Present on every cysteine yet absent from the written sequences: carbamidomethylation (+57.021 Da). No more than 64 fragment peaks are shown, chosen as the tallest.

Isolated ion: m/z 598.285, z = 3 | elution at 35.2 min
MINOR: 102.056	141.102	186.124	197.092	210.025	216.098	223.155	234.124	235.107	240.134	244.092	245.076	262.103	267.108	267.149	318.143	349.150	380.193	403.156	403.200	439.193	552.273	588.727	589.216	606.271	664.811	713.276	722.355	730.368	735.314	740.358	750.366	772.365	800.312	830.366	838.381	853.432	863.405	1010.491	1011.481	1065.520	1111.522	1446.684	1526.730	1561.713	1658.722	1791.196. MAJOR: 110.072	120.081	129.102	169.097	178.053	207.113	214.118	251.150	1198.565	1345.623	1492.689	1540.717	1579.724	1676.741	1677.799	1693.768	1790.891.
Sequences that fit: {"VNSFFSTFKEKESQD": "high"}
Modified residues: none
Molecular formula: C80H117N19O28
Bonds covered: 10 of 14
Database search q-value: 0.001
Source protein: Apolipoprotein A-IV (APOA4, P06727)
Protein positions: 351-365
Organism: Homo sapiens
Observed mass: 1791.833 Da
Order not shown by the fragments: T7-F8, K11-S13, Q14-D15
Peak labels: 262.103 [y2 +QD] | 606.271 [y5 +KES] | 735.314 [y6 +E] | 863.405 [y7 +K] | 1111.522 [y9 +TF] | 1198.565 [y10 +S] | 1345.623 [y11 +F] | 1492.689 [y12 +F] | 1579.724 [y13 +S] | 1693.768 [y14 +N] | 214.118 [b2 +VN] | 244.092 [y2-H2O] | 245.076 [y2-NH3] | 1561.713 [y13-H2O] | 1676.741 [y14-NH3] | 838.381 [y14-H2O++] | 197.092 [b2-NH3] | 186.124 [a2] | 207.113 [int(SF-CO)] | 216.098 [int(SQ)] | 235.107 [int(SF)] | 349.150 [int(NSF)] | 102.056 [imm(E)] | 120.081 [imm(F)]

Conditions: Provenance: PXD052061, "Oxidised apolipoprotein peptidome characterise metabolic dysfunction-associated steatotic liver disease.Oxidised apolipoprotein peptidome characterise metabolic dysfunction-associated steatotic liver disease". The origin of the sample is Homo sapiens. Recorded for this sample: material: serum. No protease was used to prepare these peptides. Recorded on Q Exactive.